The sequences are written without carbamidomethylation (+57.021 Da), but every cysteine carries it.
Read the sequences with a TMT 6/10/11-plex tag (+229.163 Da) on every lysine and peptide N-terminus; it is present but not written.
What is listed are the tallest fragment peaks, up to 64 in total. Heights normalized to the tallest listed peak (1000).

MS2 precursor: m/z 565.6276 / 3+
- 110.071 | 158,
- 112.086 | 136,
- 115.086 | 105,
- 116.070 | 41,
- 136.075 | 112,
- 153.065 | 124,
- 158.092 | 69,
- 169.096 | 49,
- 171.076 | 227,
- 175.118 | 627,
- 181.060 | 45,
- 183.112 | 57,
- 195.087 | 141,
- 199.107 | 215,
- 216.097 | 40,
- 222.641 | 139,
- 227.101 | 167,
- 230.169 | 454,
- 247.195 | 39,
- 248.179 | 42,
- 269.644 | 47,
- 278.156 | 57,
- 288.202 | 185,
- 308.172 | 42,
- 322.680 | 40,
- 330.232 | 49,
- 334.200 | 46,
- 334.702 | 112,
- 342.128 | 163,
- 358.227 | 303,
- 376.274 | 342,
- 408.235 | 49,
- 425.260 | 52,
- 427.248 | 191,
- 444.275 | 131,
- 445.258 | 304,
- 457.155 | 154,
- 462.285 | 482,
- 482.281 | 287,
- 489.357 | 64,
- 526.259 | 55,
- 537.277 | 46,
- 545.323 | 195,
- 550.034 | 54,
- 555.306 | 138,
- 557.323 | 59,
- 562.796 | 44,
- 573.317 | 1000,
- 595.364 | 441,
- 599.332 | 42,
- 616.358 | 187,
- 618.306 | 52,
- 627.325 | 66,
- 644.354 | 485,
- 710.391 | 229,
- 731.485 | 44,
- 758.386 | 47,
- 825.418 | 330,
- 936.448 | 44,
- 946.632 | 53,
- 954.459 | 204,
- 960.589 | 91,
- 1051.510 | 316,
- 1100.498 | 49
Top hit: QSQAPEDDLGHLR
Assignment confidence: firm, 99%
PTMs: only the fixed ones; Theoretical neutral mass: 1693.8587 Da; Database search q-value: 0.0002; Taxon: Chlamydomonas reinhardtii; Order taken from the database: none
Interpreted peaks: 573.317 b3; 175.118 y1; 644.354 b4; 230.169 whole tag; 595.364 y5; 825.418 y7; 1051.510 y9; 445.258 b2; 358.227 b1; 482.281 y4; 710.391 y6; 199.107 int. PE-CO; 954.459 y8; 545.323 a3; 427.248 b2-H2O; 616.358 a4; 288.202 y2; 227.101 int. PE; 342.128 int. PED; 110.071 Imm-H; 457.155 int. PEDD; 195.087 int. GH; 555.306 b3-H2O; 112.086 Imm-R-NH3; 158.092 y1-NH3; 627.325 b4-NH3; 526.259 y9²⁺; 425.260 y3; 330.232 a1; 1100.498 b8; 408.235 y3-NH3; 169.096 int. AP; 936.448 y8-H2O; 308.172 int. LGH; 216.097 int. SQ

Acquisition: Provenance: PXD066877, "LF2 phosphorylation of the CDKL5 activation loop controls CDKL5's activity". The sample under study is from Chlamydomonas reinhardtii. Sample details: method: TMT 6-plex, Q Exactive Plus. Proteins were subjected to digestion with trypsin. Note that fragmentation was by HCD.